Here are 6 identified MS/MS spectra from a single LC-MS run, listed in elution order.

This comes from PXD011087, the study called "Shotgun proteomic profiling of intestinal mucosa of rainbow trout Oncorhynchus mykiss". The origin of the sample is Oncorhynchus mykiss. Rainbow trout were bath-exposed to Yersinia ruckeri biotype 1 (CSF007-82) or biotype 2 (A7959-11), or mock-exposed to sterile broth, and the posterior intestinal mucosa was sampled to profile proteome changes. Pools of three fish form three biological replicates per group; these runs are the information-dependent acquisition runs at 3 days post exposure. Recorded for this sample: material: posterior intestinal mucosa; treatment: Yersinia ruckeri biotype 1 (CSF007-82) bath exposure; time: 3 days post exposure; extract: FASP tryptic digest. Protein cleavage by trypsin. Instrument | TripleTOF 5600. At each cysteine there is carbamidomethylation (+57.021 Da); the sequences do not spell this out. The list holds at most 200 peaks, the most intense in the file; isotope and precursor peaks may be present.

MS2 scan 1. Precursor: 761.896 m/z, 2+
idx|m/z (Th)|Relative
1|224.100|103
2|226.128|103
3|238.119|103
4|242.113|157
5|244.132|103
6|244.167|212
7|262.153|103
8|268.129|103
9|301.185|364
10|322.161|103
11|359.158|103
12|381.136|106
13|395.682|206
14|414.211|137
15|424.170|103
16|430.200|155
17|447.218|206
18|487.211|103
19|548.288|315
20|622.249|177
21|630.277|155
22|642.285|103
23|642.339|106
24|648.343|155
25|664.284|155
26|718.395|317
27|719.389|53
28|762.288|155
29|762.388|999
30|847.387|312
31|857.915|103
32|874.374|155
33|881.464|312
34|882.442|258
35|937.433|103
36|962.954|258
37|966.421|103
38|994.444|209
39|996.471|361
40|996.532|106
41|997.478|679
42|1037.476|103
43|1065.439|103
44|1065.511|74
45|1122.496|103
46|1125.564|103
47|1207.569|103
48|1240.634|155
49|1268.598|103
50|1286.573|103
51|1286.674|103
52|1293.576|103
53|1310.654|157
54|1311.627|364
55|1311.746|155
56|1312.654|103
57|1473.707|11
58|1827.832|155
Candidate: IVADKDYAVTANSR 90%
Explained intensity: 15%; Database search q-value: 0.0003; Stretches of unproven order: I1-V2, A3-K5, A8-V9, T10-N12, S13-R14
Explained peaks:
y2+ 262.153
y5+ 548.288
y7+ 718.395
y8+ 881.464
y9+ 996.471
y12+ 1310.654

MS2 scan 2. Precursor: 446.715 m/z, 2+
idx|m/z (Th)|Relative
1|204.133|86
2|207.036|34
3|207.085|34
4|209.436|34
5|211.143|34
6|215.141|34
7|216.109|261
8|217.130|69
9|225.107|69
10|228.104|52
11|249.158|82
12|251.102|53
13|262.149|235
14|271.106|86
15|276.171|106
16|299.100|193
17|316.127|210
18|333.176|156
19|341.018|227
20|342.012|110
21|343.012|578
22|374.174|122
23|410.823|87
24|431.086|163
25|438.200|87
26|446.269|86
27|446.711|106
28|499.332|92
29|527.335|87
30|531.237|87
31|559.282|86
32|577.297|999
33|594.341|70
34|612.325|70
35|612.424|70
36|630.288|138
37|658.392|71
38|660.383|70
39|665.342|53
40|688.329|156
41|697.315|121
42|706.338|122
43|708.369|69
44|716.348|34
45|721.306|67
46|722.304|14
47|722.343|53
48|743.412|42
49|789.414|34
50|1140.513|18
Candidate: WEPFEGK 90%
Explained intensity: 33%; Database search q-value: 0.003; Stretches of unproven order: P3-F4, G6-K7
Explained peaks:
y2+ 204.133
b2+ 316.127
y3+ 333.176
p-NH3++ 438.200
p++ 446.711
y5-H2O+ 559.282
y5+ 577.297
y6-H2O+ 688.329
y6+ 706.338

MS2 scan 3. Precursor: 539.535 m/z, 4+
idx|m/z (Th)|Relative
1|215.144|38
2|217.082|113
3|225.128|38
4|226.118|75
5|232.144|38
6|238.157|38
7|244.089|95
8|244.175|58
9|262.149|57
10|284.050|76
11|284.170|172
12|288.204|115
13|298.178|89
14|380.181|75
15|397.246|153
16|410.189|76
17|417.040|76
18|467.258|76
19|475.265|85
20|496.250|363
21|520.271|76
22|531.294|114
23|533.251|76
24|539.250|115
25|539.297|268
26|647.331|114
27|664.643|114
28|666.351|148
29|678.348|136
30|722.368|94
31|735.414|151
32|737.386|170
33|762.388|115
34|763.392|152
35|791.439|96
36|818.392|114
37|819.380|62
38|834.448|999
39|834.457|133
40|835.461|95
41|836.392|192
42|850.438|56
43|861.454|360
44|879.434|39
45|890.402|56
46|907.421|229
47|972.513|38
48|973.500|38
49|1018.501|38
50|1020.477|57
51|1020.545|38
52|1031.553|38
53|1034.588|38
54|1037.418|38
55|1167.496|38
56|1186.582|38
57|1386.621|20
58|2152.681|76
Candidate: ELHLDNNALTTVPAGLPDHK 90%
Explained intensity: 41%; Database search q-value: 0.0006; Stretches of unproven order: E1-N7, L9-T11, G15-L16, P17-D18, H19-K20
Explained peaks:
internal PAG 226.118
y2+ 284.170
b7-NH3++ 410.189
y9++ 467.258
b4-H2O+ 475.265
y4+ 496.250
y6+ 666.351
y7+ 737.386
b7-H2O+ 818.392
y8+ 834.448
b7+ 836.392
b8-NH3+ 890.402
b8+ 907.421

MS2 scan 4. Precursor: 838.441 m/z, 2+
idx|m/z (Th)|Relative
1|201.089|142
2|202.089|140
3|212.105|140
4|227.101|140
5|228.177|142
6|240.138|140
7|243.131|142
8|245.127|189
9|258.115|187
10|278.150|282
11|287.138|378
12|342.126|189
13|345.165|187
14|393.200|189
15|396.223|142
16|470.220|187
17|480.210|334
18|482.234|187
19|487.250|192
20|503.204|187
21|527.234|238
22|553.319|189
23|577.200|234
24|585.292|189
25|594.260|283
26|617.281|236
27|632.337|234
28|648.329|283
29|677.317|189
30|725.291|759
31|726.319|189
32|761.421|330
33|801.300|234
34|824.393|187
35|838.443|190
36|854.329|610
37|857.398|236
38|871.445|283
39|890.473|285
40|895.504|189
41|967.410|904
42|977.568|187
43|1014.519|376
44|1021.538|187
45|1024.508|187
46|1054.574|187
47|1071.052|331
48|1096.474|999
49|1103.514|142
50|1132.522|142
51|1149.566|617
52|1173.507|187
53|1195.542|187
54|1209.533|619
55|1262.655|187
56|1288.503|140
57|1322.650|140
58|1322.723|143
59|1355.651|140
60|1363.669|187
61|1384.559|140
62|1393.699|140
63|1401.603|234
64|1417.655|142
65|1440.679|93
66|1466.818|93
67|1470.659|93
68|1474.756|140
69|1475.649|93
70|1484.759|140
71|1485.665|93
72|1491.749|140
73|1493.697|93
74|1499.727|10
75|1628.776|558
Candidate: AIQTLQMELQEIMK 99%
Explained intensity: 16%; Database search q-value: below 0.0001; Stretches of unproven order: A1-I2, Q6-M7, Q10-I12, M13-K14
Explained peaks:
y2+ 278.150
b4-H2O+ 396.223
y5+ 648.329
y6+ 761.421
p++ 838.443
y7+ 890.473
y9-NH3+ 1132.522
y9+ 1149.566
y10+ 1262.655
y11+ 1363.669
y12-NH3+ 1474.756
y12+ 1491.749

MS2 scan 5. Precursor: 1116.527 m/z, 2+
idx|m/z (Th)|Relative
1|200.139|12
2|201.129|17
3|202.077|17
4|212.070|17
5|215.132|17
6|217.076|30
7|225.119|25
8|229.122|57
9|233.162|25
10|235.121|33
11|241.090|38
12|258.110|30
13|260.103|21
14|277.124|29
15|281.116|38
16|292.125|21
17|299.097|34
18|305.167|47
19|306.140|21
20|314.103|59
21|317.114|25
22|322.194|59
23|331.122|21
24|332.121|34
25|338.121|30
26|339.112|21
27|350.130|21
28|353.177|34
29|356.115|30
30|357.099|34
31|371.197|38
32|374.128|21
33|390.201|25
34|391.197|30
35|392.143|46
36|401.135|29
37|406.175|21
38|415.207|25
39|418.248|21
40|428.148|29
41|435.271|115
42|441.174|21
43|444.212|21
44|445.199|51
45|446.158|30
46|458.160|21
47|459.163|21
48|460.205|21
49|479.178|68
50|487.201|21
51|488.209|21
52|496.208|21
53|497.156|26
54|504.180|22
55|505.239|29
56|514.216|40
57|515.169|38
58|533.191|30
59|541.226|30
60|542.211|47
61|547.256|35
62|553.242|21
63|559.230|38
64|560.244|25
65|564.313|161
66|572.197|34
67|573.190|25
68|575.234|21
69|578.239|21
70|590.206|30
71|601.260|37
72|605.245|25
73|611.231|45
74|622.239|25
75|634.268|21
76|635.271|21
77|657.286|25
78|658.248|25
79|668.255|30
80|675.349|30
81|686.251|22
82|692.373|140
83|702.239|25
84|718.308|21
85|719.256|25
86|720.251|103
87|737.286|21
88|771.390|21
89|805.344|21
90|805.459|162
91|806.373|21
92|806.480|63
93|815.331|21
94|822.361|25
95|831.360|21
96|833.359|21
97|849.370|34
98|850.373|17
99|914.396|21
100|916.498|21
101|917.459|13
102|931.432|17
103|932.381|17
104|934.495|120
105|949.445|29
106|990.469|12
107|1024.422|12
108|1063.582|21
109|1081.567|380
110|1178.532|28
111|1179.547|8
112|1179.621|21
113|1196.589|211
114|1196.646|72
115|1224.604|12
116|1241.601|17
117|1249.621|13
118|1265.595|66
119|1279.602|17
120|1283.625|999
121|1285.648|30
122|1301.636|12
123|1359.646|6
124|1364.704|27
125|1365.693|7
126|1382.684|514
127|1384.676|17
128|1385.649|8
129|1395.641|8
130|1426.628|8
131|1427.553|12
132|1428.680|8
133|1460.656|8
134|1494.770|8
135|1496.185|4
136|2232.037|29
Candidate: IDTDNSGFVSDFELQELFR 99%
Explained intensity: 59%; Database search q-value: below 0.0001; Stretches of unproven order: I1-D2, T3-D4, S6-F8, F18-R19
Explained peaks:
b2+ 229.122
internal QE 258.110
y2-NH3+ 305.167
y2+ 322.194
internal TDN 331.122
internal DNSG 374.128
internal FEL 390.201
internal SGFV 391.197
internal DFE 392.143
y3-NH3+ 418.248
y3+ 435.271
b4+ 445.199
internal SDFE 479.178
b5-H2O+ 541.226
b5-NH3+ 542.211
b5+ 559.230
y4+ 564.313
y5-NH3+ 675.349
b7-NH3+ 686.251
y5+ 692.373
y6+ 805.459
y7-H2O+ 916.498
y7-NH3+ 917.459
b9-H2O+ 931.432
b9-NH3+ 932.381
y7+ 934.495
b9+ 949.445
y8+ 1081.567
y9+ 1196.589
y10-H2O+ 1265.595
y10+ 1283.625
y11-H2O+ 1364.704
y11+ 1382.684
p+ 2232.037

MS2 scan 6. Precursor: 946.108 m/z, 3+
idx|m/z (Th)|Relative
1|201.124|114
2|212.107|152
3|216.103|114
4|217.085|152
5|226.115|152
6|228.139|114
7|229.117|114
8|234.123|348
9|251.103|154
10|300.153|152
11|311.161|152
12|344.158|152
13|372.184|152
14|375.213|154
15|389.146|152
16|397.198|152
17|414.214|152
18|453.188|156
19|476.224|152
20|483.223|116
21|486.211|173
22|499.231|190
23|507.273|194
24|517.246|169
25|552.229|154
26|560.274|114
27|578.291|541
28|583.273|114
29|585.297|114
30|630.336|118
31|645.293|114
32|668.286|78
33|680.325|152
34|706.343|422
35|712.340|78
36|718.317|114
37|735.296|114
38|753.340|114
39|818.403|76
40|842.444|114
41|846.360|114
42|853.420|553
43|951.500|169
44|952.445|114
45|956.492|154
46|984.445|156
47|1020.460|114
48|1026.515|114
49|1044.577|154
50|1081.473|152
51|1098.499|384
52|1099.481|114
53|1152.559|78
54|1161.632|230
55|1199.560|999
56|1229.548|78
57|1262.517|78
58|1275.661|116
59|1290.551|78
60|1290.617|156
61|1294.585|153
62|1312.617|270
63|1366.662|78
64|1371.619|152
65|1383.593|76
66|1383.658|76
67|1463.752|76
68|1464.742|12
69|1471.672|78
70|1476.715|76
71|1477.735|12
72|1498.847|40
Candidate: LMGGSALNTGAAMDYALTNMFQASTGSR 90%
Explained intensity: 39%; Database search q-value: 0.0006; Stretches of unproven order: L1-A6, N8-Y15, A23-R28
Explained peaks:
internal NTGA 344.158
b6-H2O+ 499.231
b6+ 517.246
y6-H2O+ 560.274
y6+ 578.291
b7+ 630.336
y7+ 706.343
y8+ 853.420
y9+ 984.445
b12-H2O+ 1026.515
y10-NH3+ 1081.473
y10+ 1098.499
y11+ 1199.560
y12+ 1312.617
y13-NH3+ 1366.662
y13+ 1383.658